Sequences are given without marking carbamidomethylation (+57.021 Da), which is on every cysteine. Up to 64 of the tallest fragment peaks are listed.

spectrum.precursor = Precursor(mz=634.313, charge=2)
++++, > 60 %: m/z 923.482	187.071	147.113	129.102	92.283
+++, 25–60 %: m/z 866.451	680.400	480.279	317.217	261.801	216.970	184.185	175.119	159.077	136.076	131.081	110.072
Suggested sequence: ADGTGGESIYGIK (99%)
Mods: none
Molecular formula: C54H86N14O21
Cleavages seen: 6 of 12
Protein match: peptidylprolyl isomerase (THAPSDRAFT_31535, B8BR35)
Peak identities: 129.102 y1-H2O, 136.076 Imm-Y, 147.113 y1, 159.077 a2, 187.071 b2, 317.217 y3, 480.279 y4, 680.400 y6, 923.482 y9

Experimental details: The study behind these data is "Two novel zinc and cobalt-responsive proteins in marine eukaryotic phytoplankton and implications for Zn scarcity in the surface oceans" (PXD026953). The sample: organism: Thalassiosira pseudonana; strain: CCMP1335; material: whole cells; treatment: zinc added (no cobalt); time: log phase; medium: EDTA-buffered trace metal seawater medium. Cleavage enzyme: trypsin. Measured on Q Exactive.